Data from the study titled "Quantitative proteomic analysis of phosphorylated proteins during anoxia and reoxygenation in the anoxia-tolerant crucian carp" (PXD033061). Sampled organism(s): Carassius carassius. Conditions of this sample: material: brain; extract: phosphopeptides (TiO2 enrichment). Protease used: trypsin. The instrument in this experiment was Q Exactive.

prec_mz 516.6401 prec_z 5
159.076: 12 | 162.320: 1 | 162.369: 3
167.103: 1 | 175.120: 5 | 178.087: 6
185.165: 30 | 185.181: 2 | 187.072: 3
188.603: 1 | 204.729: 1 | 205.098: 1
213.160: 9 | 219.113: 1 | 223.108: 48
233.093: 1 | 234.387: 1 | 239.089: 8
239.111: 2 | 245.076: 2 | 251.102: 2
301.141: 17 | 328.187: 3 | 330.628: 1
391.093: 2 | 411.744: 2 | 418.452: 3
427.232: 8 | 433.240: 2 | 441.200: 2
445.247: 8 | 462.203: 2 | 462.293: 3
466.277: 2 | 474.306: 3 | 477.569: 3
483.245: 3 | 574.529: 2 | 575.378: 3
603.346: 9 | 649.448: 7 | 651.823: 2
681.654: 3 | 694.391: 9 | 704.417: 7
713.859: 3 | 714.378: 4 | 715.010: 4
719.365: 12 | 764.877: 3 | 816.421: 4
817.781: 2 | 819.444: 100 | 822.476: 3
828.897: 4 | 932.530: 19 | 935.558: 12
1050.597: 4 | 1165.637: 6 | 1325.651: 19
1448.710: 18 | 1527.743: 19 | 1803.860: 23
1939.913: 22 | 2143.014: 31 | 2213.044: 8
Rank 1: SYDATTHFETTC[+57.0215]DDIKDIYKR
Assignment confidence: 99%
Calculated mass: 2578.1646 Da
Mass error: -0.2 ppm
Matched intensity: 35%
Cleavages seen: 14 of 20
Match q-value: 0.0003
Measured neutral mass: 2578.164 Da
Order not fixed by the main ion series: S1-Y2, D3-A4, T5-H7, D17-I18, Y19-K20
Peaks accounted for: y1 at 175.120; a2 at 223.108; b2-H2O at 233.093; b2 at 251.102; C[+57.0215]DD internal at 391.093; y6++ at 411.744; b8++ at 462.203; y3 at 466.277; y5 at 694.391; y11++ at 713.859; y17+++ at 715.010; y6 at 822.476; y13++ at 828.897; y7 at 935.558; y8 at 1050.597; y9 at 1165.637; y10 at 1325.651; y12 at 1527.743; y14 at 1803.860; y17 at 2143.014